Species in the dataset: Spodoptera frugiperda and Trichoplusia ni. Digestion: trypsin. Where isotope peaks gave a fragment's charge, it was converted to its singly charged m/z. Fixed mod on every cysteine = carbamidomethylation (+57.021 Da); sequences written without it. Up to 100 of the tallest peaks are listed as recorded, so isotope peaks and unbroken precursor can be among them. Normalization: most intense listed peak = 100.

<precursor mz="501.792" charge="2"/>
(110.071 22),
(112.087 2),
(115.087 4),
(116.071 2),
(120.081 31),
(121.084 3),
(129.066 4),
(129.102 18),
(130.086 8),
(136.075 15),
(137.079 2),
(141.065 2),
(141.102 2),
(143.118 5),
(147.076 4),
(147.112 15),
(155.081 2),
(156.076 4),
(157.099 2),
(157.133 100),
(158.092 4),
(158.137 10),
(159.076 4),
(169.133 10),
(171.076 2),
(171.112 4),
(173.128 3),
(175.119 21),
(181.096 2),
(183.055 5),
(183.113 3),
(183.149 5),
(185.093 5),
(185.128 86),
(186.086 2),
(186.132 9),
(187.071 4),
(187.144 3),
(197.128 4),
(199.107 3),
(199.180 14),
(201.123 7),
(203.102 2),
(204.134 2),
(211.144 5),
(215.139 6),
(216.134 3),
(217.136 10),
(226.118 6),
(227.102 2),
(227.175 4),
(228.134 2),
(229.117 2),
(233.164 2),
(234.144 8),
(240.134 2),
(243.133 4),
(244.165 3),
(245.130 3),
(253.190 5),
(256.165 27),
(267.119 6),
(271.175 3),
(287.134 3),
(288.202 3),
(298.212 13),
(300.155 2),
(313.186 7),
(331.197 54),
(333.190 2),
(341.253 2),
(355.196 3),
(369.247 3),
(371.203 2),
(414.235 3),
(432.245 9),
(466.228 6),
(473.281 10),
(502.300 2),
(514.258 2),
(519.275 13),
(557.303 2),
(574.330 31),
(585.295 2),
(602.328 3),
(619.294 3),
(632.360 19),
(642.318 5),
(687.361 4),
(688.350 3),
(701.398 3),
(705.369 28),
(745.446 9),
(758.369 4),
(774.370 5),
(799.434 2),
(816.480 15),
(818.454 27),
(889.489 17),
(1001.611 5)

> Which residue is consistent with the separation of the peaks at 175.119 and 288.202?
The gap amounts to 113.083; the matching residue is leucine or isoleucine (L/I) at residue mass 113.084.

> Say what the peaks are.
y1 175.119
y2 288.202
y4 473.281
y5 574.330
y6 705.369
y7 818.454
y8 889.489
b2 185.128
b3 298.212
y1-NH3 158.092
y2-NH3 271.175
y5-NH3 557.303
y6-H2O 687.361
y6-NH3 688.350
a2 157.133
internal TG-H2O 141.065
internal TG 159.076
internal GQ 186.086
internal LM-CO 217.136
internal LM 245.130
internal TGQ 287.134
immonium R-NH3 112.087
a2 iso1 158.137
b2 iso1 186.132

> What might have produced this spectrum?
* IALMTGQIR | almost certain

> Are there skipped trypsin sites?
Missed sites: 0.

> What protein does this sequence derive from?
Small ribosomal subunit protein uS15m (LOC118274562, A0A9R0DCC9, Spodoptera frugiperda), residues 108 to 116; number of other genes with the same peptide: 1.

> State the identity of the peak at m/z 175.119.
Peak m/z 175.119 -> y1: the last residue (R), charge 1+.

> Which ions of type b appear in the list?
b2 and b3.